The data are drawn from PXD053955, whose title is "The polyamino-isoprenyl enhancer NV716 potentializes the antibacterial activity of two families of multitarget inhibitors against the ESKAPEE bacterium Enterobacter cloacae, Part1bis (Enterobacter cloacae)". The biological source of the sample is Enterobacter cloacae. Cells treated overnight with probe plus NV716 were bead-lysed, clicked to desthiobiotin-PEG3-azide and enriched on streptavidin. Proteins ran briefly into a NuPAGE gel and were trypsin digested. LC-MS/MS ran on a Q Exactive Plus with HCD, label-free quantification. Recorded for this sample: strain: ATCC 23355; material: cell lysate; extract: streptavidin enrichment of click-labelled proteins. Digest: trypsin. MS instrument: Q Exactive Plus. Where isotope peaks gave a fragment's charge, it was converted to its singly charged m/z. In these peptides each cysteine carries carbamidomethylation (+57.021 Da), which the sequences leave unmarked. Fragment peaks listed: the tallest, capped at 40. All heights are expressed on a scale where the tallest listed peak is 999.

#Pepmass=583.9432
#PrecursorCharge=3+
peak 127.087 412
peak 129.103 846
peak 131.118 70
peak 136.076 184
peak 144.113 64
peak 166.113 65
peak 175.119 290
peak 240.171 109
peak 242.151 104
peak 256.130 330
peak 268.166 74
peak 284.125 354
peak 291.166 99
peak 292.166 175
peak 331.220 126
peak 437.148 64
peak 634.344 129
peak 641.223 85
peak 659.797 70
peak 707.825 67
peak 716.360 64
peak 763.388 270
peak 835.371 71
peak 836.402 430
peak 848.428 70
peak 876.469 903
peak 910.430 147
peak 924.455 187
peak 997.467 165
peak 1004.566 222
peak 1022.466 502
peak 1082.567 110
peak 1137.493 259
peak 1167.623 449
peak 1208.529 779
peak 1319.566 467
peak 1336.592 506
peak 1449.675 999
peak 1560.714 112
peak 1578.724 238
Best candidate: K[Carbamyl]ELQADADAFGDDRR
Estimated probability: 0.75
Lower-ranked matches: [Carbamyl]-KELQADADAFGDDRR, 0.10; anything else, 0.15
Localization is not certain.
Precursor neutral mass: 1748.808 Da
Matched peaks under the best match:
a1 144.11
y2^2 166.11
y1 175.12
internal LQ 242.15
b2-NH3 284.13
y2 331.22
y12-H2O^2 659.80
y7 836.40
y9 1022.47
y10 1137.49
y11 1208.53
y12-NH3 1319.57
y12 1336.59
y13 1449.68
y14-H2O 1560.71
y14 1578.72